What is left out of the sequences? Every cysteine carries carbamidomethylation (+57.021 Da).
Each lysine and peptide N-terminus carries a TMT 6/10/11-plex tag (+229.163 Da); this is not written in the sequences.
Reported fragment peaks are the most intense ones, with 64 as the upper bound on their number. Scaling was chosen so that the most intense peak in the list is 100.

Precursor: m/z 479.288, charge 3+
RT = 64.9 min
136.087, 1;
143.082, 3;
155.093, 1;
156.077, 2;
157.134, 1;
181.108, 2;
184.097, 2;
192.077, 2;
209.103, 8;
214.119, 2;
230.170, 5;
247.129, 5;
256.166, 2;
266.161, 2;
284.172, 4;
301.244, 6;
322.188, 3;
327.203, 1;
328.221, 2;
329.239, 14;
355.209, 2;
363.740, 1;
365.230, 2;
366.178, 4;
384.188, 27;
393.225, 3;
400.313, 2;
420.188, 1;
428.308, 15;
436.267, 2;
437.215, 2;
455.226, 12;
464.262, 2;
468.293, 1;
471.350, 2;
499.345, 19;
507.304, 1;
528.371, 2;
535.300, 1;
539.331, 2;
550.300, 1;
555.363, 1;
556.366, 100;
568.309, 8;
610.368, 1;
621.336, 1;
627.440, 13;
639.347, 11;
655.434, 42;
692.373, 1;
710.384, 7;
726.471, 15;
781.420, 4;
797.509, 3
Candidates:
1. VVAGVLHLGNID: 0.99
Matched intensity: 60% | Cleavages seen: 6 of 11 | Protein match: Unconventional myosin-VI (Myo6, Q64331) | Precursor neutral mass: 1434.842 Da | Residues the ladder does not order: L6-N10, I11-D12
Annotation:
| m/z | ion |
|---|---|
| 230.170 | tag ion |
| 247.129 | y_2 |
| 301.244 | a_1 |
| 327.203 | internal-VAGV |
| 329.239 | b_1 |
| 400.313 | a_2 |
| 428.308 | b_2 |
| 471.350 | a_3 |
| 499.345 | b_3 |
| 528.371 | a_4 |
| 556.366 | b_4 |
| 627.440 | a_5 |
| 655.434 | b_5 |
| 781.420 | y_7 |

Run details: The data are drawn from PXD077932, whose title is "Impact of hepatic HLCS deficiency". The material is from Mus musculus. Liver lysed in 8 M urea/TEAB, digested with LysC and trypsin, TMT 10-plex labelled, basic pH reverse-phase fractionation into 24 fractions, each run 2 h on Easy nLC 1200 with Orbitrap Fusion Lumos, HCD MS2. The sample: run type: fraction series; material: liver; genotype: Hlcs floxed; time: 24 h fasted; tmt mix: eGFP-injected control and iCre-injected Hlcs liver knockout; fraction: 7. The proteins underwent trypsin digestion. Measured on Orbitrap Fusion Lumos (HCD).